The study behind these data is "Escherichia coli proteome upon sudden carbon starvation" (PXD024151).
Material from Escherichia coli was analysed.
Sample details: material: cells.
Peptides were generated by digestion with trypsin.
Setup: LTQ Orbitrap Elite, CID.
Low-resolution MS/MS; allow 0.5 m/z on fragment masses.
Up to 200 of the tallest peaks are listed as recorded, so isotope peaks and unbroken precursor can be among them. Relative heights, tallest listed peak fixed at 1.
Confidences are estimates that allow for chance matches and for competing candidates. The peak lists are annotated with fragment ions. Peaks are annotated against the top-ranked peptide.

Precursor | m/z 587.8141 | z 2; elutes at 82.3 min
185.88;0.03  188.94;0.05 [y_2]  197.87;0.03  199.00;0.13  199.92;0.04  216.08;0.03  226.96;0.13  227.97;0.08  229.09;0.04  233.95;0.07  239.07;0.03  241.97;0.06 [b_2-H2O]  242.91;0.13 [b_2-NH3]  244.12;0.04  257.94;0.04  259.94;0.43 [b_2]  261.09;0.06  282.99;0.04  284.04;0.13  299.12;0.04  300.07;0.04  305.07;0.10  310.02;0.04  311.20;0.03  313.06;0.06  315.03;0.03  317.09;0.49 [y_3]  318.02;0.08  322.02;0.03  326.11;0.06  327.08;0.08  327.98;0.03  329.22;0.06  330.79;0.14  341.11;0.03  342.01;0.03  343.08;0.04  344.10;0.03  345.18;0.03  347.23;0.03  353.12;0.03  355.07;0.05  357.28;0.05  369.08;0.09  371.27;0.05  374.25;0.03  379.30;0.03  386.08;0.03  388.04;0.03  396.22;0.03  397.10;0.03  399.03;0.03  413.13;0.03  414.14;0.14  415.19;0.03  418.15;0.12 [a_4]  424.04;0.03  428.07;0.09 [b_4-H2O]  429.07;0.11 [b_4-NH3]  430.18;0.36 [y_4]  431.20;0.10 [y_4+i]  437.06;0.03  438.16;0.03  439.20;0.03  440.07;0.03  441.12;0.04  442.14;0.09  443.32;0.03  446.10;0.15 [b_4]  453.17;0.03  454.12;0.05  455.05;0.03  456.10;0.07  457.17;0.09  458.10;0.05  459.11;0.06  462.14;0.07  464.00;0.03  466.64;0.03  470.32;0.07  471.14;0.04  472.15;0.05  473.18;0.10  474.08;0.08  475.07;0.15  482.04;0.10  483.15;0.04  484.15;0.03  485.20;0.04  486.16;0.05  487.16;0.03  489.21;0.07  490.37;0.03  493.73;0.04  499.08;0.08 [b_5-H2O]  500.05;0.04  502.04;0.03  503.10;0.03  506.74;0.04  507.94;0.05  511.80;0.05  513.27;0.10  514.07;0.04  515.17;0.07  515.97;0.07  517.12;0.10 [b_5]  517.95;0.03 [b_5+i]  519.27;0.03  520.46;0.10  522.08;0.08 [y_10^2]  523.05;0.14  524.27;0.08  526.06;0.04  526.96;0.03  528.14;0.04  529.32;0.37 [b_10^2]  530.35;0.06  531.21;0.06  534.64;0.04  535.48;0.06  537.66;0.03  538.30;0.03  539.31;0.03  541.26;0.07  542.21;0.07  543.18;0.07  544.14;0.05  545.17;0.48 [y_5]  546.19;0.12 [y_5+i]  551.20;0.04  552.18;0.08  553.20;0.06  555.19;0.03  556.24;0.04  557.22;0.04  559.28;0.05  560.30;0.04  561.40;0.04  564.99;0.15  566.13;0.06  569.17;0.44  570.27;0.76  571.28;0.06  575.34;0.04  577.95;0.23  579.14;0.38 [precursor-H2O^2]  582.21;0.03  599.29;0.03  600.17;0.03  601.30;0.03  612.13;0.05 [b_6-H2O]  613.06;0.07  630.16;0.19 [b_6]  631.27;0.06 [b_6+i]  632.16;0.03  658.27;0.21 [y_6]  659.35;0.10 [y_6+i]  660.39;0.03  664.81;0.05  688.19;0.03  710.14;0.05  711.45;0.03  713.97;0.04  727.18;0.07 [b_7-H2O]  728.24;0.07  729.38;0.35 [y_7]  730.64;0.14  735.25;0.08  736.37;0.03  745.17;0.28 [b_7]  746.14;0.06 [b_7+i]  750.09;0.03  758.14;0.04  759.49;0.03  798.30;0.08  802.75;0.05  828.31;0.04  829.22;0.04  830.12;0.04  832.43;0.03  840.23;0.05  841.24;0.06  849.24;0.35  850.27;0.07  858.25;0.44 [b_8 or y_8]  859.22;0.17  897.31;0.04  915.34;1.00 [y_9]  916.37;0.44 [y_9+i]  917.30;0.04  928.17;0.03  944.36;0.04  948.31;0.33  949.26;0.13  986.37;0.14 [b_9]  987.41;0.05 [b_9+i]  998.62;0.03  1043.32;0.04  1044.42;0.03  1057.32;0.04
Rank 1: MQGEAIDIKAV (prob. 99%)
Theoretical neutral mass: 1173.6064 Da; Precursor error: +6.2 ppm; Matched intensity: 40%; Backbone bonds with an ion: 9 of 10; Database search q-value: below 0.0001; Protein: Dual-specificity RNA methyltransferase RlmN (rlmN, Q8XAA4); Protein positions: 374-384; Residues whose order the peaks leave open: G3-E4